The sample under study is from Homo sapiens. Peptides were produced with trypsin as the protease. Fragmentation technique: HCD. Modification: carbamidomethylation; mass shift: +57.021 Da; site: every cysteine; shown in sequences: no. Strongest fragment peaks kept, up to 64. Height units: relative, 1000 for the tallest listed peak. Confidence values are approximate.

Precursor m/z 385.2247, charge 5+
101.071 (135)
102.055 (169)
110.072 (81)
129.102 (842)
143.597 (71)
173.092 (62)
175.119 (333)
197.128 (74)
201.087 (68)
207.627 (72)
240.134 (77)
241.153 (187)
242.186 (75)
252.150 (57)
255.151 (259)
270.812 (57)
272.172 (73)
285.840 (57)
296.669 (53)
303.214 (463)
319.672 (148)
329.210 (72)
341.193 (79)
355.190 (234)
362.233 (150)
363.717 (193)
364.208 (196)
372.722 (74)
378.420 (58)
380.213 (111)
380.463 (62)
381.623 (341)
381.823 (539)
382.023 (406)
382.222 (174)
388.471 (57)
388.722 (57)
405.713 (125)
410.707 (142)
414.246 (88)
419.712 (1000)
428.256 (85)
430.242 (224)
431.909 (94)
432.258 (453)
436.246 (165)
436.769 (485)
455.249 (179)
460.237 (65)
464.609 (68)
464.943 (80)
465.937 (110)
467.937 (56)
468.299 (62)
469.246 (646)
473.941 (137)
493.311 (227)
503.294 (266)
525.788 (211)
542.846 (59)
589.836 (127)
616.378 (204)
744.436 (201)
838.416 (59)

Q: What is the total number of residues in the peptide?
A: Residue count: 16.

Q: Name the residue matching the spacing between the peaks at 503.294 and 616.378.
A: Measured gap 113.084 versus residue mass 113.084: a match to leucine or isoleucine (L/I).

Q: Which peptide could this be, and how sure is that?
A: RKSHEAEVLKQLAEKR (confident, 99%)

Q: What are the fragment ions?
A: 101.071 Q immonium; 102.055 E immonium; 110.072 H immonium; 143.597 y2-NH3++; 173.092 EA-CO internal; 175.119 y1+; 201.087 EA internal; 207.627 y3-H2O++; 242.186 LK internal; 252.150 y4++; 255.151 b4++; 303.214 y2+; 319.672 b5++; 329.210 y8+++; 355.190 b6++; 362.233 y9+++; 363.717 y6-H2O++; 364.208 y6-NH3++; 372.722 y6++; 381.623 prec-H2O^5; 381.823 prec-NH3^5; 382.023 prec-NH3^5 M+1; 382.222 prec-NH3^5 M+2; 410.707 b7-H2O++; 414.246 y3-H2O+; 419.712 b7++; 428.256 y7-NH3++; 432.258 y3+; 436.246 b11+++; 436.769 y7++; 460.237 b8-H2O++; 469.246 b8++; 473.941 b12+++; 493.311 y8++; 503.294 y4+; 525.788 b9++; 542.846 y9++; 589.836 b10++; 616.378 y5+; 744.436 y6+; 838.416 b7+

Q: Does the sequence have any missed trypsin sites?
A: The sequence shows 4: after R1, K2, K10 and K15.